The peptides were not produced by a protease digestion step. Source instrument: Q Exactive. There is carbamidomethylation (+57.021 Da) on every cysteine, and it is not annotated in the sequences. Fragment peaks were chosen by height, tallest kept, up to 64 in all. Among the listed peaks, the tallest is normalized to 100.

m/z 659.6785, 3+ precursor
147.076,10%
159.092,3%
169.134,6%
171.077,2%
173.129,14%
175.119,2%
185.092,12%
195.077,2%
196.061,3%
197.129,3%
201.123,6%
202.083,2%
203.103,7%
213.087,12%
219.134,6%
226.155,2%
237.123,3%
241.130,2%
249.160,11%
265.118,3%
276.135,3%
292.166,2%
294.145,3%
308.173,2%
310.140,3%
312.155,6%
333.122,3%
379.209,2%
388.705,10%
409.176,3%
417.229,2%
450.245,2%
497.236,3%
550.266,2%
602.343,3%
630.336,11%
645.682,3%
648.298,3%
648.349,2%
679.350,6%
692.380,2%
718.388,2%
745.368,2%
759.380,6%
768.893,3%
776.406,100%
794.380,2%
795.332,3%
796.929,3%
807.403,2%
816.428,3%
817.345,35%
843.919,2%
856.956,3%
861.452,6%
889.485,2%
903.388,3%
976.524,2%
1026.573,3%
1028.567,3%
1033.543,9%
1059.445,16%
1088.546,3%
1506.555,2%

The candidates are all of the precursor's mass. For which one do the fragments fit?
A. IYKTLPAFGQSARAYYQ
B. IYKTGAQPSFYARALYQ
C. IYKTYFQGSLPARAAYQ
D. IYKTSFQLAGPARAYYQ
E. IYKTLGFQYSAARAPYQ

C, IYKTYFQGSLPARAAYQ. Matches (b and y ions) = 2 for A, 2 for B, 10 for C, 2 for D and 4 for E.

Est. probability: 99%
Fragment matches:
ion	m/z
y1	147.08
int(SL-CO)	173.13
int(SL)	201.12
int(TY-CO)	237.12
a2	249.16
int(TY)	265.12
int(FQ)	276.14
int(YK)	292.17
y2	310.14
y7^2	388.71
int(PARAAY)	630.34
y6	679.35
y7-NH3	759.38
y7	776.41
b6	816.43
y8	889.49
y9	976.52
y10	1033.54
b9	1088.55